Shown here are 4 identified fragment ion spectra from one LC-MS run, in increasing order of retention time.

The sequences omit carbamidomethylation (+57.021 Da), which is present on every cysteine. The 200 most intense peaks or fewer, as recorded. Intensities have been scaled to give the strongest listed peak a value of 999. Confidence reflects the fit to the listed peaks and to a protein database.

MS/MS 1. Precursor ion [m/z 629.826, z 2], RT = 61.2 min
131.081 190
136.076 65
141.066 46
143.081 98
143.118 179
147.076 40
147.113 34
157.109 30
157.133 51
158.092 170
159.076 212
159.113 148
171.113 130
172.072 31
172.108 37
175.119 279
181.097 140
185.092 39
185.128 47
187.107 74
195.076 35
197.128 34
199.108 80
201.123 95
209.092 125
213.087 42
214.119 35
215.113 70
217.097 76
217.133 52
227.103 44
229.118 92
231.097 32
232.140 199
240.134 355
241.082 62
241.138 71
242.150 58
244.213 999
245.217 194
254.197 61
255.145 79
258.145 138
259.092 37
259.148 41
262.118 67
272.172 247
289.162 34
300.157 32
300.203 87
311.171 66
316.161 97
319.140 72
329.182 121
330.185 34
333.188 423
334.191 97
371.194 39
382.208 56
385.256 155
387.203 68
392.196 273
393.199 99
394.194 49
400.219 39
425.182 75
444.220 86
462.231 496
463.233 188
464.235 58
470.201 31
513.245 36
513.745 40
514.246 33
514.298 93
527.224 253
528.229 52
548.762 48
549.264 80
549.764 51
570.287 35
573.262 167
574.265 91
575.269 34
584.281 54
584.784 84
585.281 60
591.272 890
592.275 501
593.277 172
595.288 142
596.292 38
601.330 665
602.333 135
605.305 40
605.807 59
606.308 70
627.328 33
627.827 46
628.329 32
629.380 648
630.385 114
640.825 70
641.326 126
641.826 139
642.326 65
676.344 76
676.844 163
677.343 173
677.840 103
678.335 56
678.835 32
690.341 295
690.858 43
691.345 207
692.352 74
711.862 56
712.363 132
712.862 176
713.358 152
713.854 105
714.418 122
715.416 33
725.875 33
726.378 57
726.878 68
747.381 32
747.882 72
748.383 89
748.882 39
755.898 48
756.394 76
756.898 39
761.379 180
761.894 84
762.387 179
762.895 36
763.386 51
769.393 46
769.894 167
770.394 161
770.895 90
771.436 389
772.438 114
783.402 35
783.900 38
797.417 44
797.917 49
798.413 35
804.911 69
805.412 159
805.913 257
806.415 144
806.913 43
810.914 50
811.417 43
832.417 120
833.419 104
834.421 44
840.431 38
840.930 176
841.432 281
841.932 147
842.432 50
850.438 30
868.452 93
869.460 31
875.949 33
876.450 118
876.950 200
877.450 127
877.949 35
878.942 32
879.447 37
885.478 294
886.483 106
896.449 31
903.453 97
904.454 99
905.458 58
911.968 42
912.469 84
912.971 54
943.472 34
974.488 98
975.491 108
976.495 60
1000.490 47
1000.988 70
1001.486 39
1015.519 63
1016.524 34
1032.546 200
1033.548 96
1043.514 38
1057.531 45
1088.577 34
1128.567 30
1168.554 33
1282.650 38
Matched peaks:
157.109 → y1-18
158.092 → y1-17
175.119 → y1
199.108 → a2
209.092 → b2-18
227.103 → b2
240.134 → internal GIS-18
241.138 → internal GIS-18 M+1
255.145 → y2-17
258.145 → internal GIS
259.148 → internal GIS M+1
272.172 → y2
319.140 → internal FNG
385.256 → y3
470.201 → b4-18
514.298 → y4
527.224 → b5-18
528.229 → b5-18 M+1
601.330 → y5
602.333 → y5 M+1
714.418 → y6
715.416 → y6 M+1
771.436 → y7
772.438 → y7 M+1
868.452 → y8-17
869.460 → y8-17 M+1
885.478 → y8
886.483 → y8 M+1
1015.519 → y9-17
1016.524 → y9-17 M+1
1032.546 → y9
1033.548 → y9 M+1
Candidate: EPFNGISELPR
Chance of being right: 99%
Mods: none; Matched intensity: 21%; Bond coverage: 9 of 10; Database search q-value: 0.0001; Order not shown by the fragments: E1-P2

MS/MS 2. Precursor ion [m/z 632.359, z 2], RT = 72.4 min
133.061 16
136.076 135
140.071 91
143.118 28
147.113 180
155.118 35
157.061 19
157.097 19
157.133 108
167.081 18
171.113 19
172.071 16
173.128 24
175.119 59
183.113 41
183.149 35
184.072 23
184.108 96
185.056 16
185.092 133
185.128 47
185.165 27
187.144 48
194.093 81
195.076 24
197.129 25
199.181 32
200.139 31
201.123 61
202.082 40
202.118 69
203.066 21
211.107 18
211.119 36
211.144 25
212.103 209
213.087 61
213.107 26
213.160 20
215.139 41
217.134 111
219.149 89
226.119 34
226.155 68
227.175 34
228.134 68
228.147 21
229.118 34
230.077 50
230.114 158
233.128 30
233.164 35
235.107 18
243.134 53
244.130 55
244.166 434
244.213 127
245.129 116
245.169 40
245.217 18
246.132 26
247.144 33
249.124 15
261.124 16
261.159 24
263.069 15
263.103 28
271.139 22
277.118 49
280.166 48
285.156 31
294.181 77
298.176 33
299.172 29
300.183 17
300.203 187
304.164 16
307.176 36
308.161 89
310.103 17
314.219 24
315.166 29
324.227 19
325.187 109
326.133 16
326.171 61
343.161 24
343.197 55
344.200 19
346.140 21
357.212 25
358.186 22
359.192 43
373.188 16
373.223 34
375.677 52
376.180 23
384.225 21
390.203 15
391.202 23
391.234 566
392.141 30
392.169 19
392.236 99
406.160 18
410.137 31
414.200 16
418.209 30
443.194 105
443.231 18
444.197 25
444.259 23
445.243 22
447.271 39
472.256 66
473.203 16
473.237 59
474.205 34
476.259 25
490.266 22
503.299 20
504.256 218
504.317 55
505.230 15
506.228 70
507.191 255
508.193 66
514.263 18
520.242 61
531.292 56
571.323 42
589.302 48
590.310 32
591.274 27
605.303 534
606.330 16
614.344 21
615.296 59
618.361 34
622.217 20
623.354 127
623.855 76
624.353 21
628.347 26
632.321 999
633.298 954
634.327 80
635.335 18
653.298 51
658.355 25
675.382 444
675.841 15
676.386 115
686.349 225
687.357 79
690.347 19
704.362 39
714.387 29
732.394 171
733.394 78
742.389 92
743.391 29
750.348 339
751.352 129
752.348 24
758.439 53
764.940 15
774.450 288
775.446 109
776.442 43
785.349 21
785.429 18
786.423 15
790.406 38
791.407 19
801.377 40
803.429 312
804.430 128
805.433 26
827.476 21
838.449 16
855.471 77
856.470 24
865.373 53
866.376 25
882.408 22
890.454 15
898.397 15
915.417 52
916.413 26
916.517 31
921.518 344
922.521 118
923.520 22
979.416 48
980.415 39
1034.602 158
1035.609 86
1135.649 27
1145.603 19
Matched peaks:
147.113 → y1
202.118 → a2
212.103 → b2-18
213.087 → b2-17
213.107 → b2-18 M+1
230.114 → b2
271.139 → internal VGN
285.156 → internal GNL
294.181 → y2
304.164 → internal FVG
325.187 → b3-18
326.171 → b3-17
343.197 → b3
344.200 → b3 M+1
373.223 → y3-18
384.225 → internal VGNL
391.234 → y3
392.236 → y3 M+1
418.209 → internal FVGN
472.256 → b4-18
473.237 → b4-17
490.266 → b4
504.317 → y4
571.323 → b5-18
618.361 → y5
623.354 → prec-18^2
623.855 → prec-18^2 M+1
624.353 → prec-18^2 M+2
628.347 → b6-18
658.355 → y6-17
675.382 → y6
676.386 → y6 M+1
742.389 → b7-18
743.391 → b7-18 M+1
774.450 → y7
855.471 → b8-18
856.470 → b8-18 M+1
921.518 → y8
922.521 → y8 M+1
923.520 → y8 M+2
1034.602 → y9
1035.609 → y9 M+1
1135.649 → y10
Candidate: QTIFVGNLPFK
Chance of being right: 99%
Mods: none; Matched intensity: 29%; Bond coverage: 10 of 10; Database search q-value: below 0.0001; Order not shown by the fragments: none
Apparently also in the isolation window: KDFELVAINDPFM(+15.99)DPK, charge 3, m/z 632.31; its peaks: b2 244.130, y2 244.166, y3 359.192, y4 506.228, b4 520.242, y5 653.298, b6 732.394, y6 750.348, b7 803.429, y7 865.373, b8 916.517, y8 979.416

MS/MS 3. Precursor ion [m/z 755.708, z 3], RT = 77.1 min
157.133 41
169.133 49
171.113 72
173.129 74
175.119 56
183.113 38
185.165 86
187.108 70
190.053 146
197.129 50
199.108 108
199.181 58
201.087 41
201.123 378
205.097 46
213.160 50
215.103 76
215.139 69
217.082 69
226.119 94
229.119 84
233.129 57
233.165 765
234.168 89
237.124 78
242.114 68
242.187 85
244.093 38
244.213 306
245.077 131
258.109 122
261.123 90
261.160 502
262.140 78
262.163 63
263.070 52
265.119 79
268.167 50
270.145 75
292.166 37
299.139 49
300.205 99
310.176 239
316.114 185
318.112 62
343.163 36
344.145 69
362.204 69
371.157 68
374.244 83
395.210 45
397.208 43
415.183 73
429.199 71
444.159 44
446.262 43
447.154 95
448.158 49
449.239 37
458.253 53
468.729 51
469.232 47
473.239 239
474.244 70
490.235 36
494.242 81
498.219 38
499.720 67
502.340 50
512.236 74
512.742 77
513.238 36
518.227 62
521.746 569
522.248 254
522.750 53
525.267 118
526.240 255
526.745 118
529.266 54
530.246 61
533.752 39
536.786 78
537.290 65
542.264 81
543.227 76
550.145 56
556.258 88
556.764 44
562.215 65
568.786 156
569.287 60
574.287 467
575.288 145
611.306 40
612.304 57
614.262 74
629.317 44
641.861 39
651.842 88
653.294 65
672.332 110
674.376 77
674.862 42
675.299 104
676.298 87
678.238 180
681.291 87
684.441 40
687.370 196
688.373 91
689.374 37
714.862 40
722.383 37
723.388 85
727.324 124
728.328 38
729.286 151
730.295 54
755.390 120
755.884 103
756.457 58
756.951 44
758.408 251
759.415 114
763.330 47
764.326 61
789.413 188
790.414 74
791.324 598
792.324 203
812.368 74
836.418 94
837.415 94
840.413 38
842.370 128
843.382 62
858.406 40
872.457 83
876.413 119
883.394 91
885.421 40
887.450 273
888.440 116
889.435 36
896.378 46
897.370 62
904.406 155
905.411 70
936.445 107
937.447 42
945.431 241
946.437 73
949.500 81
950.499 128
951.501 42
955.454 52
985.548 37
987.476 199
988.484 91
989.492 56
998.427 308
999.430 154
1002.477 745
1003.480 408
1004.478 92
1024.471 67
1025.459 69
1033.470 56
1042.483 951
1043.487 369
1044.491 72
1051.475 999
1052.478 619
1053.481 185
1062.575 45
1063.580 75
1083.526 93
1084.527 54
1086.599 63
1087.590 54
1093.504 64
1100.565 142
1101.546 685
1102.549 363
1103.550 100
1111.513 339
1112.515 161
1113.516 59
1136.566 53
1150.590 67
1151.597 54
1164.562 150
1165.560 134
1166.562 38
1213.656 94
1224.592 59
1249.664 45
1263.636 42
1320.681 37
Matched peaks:
233.165 → a2
234.168 → a2 M+1
237.124 → y3^2
261.160 → b2
262.163 → b2 M+1
292.166 → y2-18
310.176 → y2
316.114 → internal DEA
344.145 → internal VDE
374.244 → b3
395.210 → b7^2
415.183 → internal VDEA
429.199 → internal DEAI
449.239 → internal AITY
468.729 → b8^2
469.232 → b8^2 M+1
473.239 → y3
474.244 → y3 M+1
502.340 → b4
526.240 → b9^2
526.745 → b9^2 M+1
574.287 → y4
575.288 → y4 M+1
687.370 → y5
688.373 → y5 M+1
689.374 → y5 M+2
758.408 → y6
759.415 → y6 M+1
789.413 → b7
790.414 → b7 M+1
887.450 → y7
936.445 → b8
937.447 → b8 M+1
987.476 → b9-64
988.484 → b9-64 M+1
989.492 → b9-64 M+2
1002.477 → y8
1003.480 → y8 M+1
1004.478 → y8 M+2
1033.470 → b9-18
1051.475 → b9
1052.478 → b9 M+1
1053.481 → b9 M+2
1083.526 → y9-18
1084.527 → y9-18 M+1
1100.565 → b10-64
1101.546 → y9
1102.549 → y9 M+1
1103.550 → y9 M+2
1136.566 → a10
1164.562 → b10
1165.560 → b10 M+1
1166.562 → b10 M+2
1263.636 → b11
Candidate: FLLKGDDM(+15.99)DIVDEAITYYK
Chance of being right: 99%
Mods: oxidation on M8; Matched intensity: 42%; Bond coverage: 14 of 18; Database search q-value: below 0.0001; Order not shown by the fragments: F1-L2, G5-D7, Y18-K19

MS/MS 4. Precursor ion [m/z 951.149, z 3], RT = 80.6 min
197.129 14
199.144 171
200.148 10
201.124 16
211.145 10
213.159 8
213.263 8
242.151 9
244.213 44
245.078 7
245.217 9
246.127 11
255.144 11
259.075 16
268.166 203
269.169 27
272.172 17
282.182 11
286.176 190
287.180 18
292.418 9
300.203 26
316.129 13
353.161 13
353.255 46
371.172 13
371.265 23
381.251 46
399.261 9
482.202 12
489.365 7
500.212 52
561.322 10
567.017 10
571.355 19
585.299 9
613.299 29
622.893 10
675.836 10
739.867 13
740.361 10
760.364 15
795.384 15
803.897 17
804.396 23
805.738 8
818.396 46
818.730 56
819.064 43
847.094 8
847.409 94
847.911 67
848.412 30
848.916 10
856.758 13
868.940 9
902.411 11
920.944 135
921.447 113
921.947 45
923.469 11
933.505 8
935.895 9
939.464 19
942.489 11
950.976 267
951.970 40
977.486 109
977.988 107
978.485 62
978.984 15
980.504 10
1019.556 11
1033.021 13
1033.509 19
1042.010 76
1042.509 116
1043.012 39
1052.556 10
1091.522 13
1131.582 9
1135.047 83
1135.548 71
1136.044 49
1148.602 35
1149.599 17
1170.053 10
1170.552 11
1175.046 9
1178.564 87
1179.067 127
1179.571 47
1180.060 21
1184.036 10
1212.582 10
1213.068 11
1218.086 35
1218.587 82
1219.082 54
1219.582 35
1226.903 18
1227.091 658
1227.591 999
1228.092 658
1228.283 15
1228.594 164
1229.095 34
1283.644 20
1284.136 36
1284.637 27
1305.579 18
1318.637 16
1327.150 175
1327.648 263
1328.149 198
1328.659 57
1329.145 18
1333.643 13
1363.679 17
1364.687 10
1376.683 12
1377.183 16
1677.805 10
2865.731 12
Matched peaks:
199.144 → b2
200.148 → b2 M+1
201.124 → internal SL
211.145 → internal LP
213.159 → internal VL
245.078 → internal DE
255.144 → y2-17
268.166 → b3-18
269.169 → b3-18 M+1
272.172 → y2
286.176 → b3
287.180 → b3 M+1
316.129 → internal WE
353.161 → internal PSW-18
371.172 → internal PSW
371.265 → a4
381.251 → b4-18
399.261 → b4
500.212 → internal PSWE
571.355 → y5
613.299 → internal PSWEL
675.836 → y11^2
739.867 → y12^2
760.364 → internal PSWELF
795.384 → y13-17^2
803.897 → y13^2
804.396 → y13^2 M+1
847.409 → y14^2
847.911 → y14^2 M+1
848.412 → y14^2 M+2
848.916 → y14^2 M+3
920.944 → y15^2
921.447 → y15^2 M+1
921.947 → y15^2 M+2
977.486 → y16^2
977.988 → y16^2 M+1
978.485 → y16^2 M+2
978.984 → y16^2 M+3
1019.556 → y8
1042.010 → y17^2
1042.509 → y17^2 M+1
1043.012 → y17^2 M+2
1131.582 → y9-17
1135.047 → y18^2
1135.548 → y18^2 M+1
1136.044 → y18^2 M+2
1148.602 → y9
1149.599 → y9 M+1
1170.053 → y19-17^2
1170.552 → y19-17^2 M+1
1178.564 → y19^2
1179.067 → y19^2 M+1
1179.571 → y19^2 M+2
1218.086 → y20-18^2
1218.587 → y20-17^2
1219.082 → y20-17^2 M+1
1219.582 → y20-17^2 M+2
1227.091 → y20^2
1227.591 → y20^2 M+1
1228.092 → y20^2 M+2
1228.594 → y20^2 M+3
1283.644 → y21^2
1284.136 → y21^2 M+1
1284.637 → y21^2 M+2
1318.637 → y22-17^2
1327.150 → y22^2
1327.648 → y22^2 M+1
1328.149 → y22^2 M+2
1328.659 → y22^2 M+3
1333.643 → y11-17
1376.683 → y23^2
1377.183 → y23^2 M+1
Candidate: VVSLPSWELFSQQSDEYRESVLPR
Chance of being right: 99%
Mods: none; Matched intensity: 85%; Bond coverage: 17 of 23; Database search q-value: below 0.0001; Order not shown by the fragments: S14-D15, Y17-E19, S20-L22, P23-R24

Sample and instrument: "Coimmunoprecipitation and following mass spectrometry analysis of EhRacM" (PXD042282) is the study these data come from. In terms of species, the sample is from Entamoeba histolytica HM-1:IMSS. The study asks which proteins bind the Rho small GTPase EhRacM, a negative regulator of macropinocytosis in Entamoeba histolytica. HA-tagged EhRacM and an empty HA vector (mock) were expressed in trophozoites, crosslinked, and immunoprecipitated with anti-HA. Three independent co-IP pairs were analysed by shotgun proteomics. Sample conditions: strain: HM-1:IMSS; material: trophozoites; genotype: HA-EhRacM overexpression; treatment: DSP crosslinking; medium: BIS medium; extract: anti-HA co-immunoprecipitation eluate. Enzyme used for proteolysis: trypsin. For these measurements the instrument was Orbitrap Fusion Lumos.